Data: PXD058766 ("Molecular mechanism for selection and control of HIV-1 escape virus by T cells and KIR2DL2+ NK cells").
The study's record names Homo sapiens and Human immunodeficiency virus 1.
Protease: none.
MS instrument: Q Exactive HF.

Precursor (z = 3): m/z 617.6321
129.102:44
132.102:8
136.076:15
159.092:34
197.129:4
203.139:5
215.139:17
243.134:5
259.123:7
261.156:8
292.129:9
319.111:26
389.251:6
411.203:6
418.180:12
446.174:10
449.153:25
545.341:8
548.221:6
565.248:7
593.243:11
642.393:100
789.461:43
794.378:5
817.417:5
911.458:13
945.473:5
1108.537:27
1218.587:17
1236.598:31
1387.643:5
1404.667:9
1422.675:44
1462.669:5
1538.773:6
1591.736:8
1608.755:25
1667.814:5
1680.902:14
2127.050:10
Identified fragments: 292.129 is y2, 1108.537 is y10, 1236.598 is y11, 1422.675 is y12, 1608.755 is y13, 243.134 is b2, 1218.587 is y11-H2O, 1404.667 is y12-H2O, 1591.736 is y13-NH3, 411.203 is b3-H2O, 215.139 is a2, 159.092 is immonium W
Peptide: ELWWQAERASSSKSW (good)
Formula: C84H119N23O25
Calculated mass: 1849.8747 Da
Error: -0.1 ppm
Intensity explained: 36%
Protein: T-cell surface glycoprotein CD4 (CD4, P01730)